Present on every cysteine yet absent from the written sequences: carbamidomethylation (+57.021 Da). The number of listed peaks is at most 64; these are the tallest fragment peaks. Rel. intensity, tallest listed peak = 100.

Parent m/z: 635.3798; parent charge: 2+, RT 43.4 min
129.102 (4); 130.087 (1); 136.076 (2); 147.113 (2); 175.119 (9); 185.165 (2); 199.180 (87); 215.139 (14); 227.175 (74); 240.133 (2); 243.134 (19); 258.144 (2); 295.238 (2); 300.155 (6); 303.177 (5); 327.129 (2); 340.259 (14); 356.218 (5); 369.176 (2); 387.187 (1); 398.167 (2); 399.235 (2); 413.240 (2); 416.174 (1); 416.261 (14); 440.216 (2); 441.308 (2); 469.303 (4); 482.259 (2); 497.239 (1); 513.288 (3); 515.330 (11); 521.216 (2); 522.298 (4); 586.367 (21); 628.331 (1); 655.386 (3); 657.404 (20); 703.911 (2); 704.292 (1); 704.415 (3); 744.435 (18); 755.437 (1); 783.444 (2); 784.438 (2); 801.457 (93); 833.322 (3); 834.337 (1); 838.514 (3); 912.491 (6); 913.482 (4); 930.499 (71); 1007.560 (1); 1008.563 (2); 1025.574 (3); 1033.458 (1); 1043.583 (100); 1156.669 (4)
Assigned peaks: 175.119 y1+ +R, 303.177 y2+ +Q, 416.261 y3+ +L, 515.330 y4+ +V, 586.367 y5+ +A, 657.404 y6+ +A, 744.435 y7+ +S, 801.457 y8+ +G, 930.499 y9+ +E, 1043.583 y10+ +L, 522.298 y10++, 1156.669 y11+ +I, 227.175 b2+ +II, 340.259 b3+ +L, 469.303 b4+ +E, 399.235 y3-NH3+, 783.444 y8-H2O+, 912.491 y9-H2O+, 1025.574 y10-H2O+, 513.288 y10-H2O++, 199.180 a2+, 441.308 a4+, 215.139 internal LE-CO, 243.134 internal LE, 300.155 internal LEG, 356.218 internal ILE, 387.187 internal LEGS, 413.240 internal ILEG
Rank 1: IILEGSAAVLQR
Estimated confidence: confident, 99%
Mods: none
Monoisotopic mass: 1268.7452 Da
Protein match: cAMP-dependent protein kinase type I-alpha regulatory subunit (PRKAR1A, P10644)
Observed mass: 1268.745 Da

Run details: Derived from Homo sapiens. Fragmentation: HCD.